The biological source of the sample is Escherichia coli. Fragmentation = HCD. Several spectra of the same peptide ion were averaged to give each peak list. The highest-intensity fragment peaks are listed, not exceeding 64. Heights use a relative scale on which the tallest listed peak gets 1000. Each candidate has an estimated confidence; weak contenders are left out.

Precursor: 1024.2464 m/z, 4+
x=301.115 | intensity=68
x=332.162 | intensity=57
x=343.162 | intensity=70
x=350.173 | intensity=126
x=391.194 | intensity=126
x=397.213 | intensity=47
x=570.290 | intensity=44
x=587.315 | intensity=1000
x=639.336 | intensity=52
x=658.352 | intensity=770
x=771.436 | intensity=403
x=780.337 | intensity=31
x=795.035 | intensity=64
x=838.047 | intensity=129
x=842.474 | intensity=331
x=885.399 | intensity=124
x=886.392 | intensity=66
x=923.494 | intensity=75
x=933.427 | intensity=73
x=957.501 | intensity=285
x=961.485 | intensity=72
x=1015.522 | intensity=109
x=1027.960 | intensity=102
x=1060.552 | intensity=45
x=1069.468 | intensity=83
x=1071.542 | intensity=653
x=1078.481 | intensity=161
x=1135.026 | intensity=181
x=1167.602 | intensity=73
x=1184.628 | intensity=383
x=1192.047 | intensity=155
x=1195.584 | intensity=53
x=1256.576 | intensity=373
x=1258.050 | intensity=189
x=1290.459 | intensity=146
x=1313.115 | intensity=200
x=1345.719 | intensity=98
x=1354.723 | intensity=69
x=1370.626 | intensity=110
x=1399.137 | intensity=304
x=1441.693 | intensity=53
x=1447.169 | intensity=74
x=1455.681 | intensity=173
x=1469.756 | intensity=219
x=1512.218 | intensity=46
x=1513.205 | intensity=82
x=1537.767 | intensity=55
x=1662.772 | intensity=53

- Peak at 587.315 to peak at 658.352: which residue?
  Here the gap is 71.037, a match for alanine (A) with its residue mass of 71.037.

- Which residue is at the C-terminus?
  It is arginine (R).

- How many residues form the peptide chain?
  Residue count: 36.

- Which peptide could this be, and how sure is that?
  IC[Carbamidomethyl]AC[Carbamidomethyl]C[Carbamidomethyl]ELHMDIRPLPGMTLNELN[Deamidated]GLLNDALAPVSER (confidence 99%)

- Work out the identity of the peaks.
  587.315 -> y5; 658.352 -> y6; 1071.542 -> y10; 771.436 -> y7; 1184.628 -> y11; 1256.576 -> b21 2+; 842.474 -> y8; 1399.137 -> b24 2+; 957.501 -> y9; 1469.756 -> y14; 1313.115 -> b22 2+; 1135.026 -> b19 2+; 1455.681 -> b25 2+; 1078.481 -> b18 2+; 1192.047 -> b20 2+; 838.047 -> b21 3+; 391.194 -> y3; 885.399 -> b14 2+; 1370.626 -> b23 2+; 1027.960 -> b17 2+; 1447.169 -> b25-NH3 2+; 1167.602 -> y11-NH3; 343.162 -> int(LND); 1354.723 -> y13; 301.115 -> int(NDA); 795.035 -> b20 3+; 1512.218 -> b26 2+; 570.290 -> y5-NH3; 780.337 -> b12 2+

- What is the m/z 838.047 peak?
  mz=838.047; ion=b21 3+; description=the first 21 residues (ICACCELHMDIRPLPGMTLNE), charge 3+